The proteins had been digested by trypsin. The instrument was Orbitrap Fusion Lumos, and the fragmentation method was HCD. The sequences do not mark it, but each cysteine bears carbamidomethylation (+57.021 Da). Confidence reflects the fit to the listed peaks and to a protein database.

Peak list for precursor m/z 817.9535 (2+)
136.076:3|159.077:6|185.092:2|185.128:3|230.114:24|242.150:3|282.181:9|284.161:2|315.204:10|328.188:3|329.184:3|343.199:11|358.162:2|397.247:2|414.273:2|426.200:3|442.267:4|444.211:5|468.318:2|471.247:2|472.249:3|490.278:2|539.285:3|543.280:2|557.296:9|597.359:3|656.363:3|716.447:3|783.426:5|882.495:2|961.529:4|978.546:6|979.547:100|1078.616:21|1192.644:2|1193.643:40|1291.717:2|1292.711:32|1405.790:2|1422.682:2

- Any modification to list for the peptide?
  Yes. Modification(s): a heavy SILAC label on R16.

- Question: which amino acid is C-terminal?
  R (arginine).

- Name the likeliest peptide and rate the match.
  #1 TGAIVDVPVGEELLGR[Label:13C(6)15N(4)]: high

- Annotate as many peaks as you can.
  * 185.128 = y1
* 242.150 = y2
* 468.318 = y4
* 597.359 = y5
* 783.426 = y7
* 882.495 = y8
* 979.547 = y9
* 490.278 = y9²⁺
* 1078.616 = y10
* 1193.643 = y11
* 1292.711 = y12
* 1405.790 = y13
* 159.077 = b2
* 230.114 = b3
* 343.199 = b4
* 442.267 = b5
* 557.296 = b6
* 656.363 = b7
* 961.529 = y9-H2O
* 539.285 = b6-H2O
* 315.204 = a4
* 414.273 = a5
* 328.188 = int. IVD

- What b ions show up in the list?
  b2, b3, b4, b5, b6 and b7.

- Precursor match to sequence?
  From the calculated m/z, 817.9530, an error of +0.6 ppm follows.

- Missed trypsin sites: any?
  No site was missed.